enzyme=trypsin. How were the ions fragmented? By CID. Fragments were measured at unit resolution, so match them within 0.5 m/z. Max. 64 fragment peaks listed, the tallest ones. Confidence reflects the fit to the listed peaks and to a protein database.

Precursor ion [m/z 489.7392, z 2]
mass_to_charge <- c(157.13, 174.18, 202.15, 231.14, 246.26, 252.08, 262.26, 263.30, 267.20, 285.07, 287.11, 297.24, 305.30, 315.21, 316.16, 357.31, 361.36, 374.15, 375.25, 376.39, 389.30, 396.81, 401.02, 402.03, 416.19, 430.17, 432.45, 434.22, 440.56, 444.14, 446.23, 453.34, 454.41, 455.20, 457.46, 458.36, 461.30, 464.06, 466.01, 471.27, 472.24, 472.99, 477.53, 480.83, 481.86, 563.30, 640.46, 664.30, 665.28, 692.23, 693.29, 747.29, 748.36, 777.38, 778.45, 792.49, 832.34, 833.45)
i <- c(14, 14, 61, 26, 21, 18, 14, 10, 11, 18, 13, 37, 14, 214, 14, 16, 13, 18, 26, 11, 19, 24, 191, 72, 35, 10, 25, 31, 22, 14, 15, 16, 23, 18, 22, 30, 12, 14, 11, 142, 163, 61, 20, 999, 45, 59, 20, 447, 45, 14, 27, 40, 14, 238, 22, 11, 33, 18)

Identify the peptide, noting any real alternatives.
1) NSITEEASK: 99%

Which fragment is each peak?
480.83 -> p-H2O^2 | 664.30 -> y6 | 777.38 -> y7 | 315.21 -> b3 | 202.15 -> b2 | 563.30 -> y5 | 665.28 -> y6 M+1 | 297.24 -> b3-H2O | 832.34 -> b8 | 434.22 -> y4 | 778.45 -> y7 M+1 | 833.45 -> b8 M+1

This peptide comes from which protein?
Sugar (Pentulose or hexulose) kinase (SAMN02745229_00879, A0A1M5V5E9, Butyrivibrio fibrisolvens), residues 113 to 121.

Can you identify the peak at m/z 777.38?
The ion y7 accounts for m/z 777.38: the last 7 residues (ITEEASK), charge 1+.

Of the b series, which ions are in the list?
b2, b3 and b8.

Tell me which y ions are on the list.
y4, y5, y6 and y7.